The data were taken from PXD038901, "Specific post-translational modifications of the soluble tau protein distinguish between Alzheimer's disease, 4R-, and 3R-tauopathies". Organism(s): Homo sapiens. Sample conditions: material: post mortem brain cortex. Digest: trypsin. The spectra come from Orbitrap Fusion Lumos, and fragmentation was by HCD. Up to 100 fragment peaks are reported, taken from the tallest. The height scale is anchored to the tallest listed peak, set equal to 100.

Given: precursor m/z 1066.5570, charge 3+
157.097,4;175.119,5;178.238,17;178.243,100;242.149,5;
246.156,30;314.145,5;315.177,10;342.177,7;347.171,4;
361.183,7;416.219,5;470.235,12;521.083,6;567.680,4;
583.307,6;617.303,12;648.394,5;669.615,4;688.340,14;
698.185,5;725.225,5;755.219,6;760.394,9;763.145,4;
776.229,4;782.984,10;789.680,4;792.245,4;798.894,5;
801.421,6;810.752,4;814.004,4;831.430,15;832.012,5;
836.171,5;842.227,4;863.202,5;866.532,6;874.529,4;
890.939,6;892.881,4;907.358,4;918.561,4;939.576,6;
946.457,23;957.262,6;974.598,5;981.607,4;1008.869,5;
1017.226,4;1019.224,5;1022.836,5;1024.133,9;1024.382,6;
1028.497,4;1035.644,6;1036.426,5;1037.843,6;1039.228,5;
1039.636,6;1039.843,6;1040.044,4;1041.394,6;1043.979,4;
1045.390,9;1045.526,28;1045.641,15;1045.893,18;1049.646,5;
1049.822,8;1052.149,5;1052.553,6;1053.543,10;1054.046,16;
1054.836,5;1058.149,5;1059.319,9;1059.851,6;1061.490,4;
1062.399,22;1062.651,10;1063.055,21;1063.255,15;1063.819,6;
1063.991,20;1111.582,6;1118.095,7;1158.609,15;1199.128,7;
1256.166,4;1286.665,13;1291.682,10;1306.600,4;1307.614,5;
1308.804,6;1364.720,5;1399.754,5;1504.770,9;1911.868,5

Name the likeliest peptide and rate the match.
[Carbamyl]-LANQFAIYKPVTDFFLQLVDAGKVDDAR
Est. probability: 0.90
Lower-ranked matches: none close

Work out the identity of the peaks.
157.10 = b1, 175.12 = y1, 246.16 = y2, 314.15 = internal-ANQ, 342.18 = b3, 347.17 = internal-QFA, 361.18 = y3, 416.22 = y8²⁺, 470.24 = b4, 617.30 = b5, 688.34 = b6, 760.39 = y7, 801.42 = b7, 831.43 = y8, 946.46 = y9, 1028.50 = y10-NH3, 1045.53 = y10, 1053.54 = y19²⁺, 1054.05 = y19²⁺+i, 1118.10 = b19-NH3²⁺, 1158.61 = y11, 1199.13 = y21²⁺, 1286.67 = y12, 1364.72 = y24²⁺, 1399.75 = y13, 1504.77 = b13

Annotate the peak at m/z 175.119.
The ion y1 accounts for m/z 175.119: the last residue (R), charge 1+.

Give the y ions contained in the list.
y1, y2, y3, y7, y8, y9, y10, y11, y12, y13, y19, y21 and y24.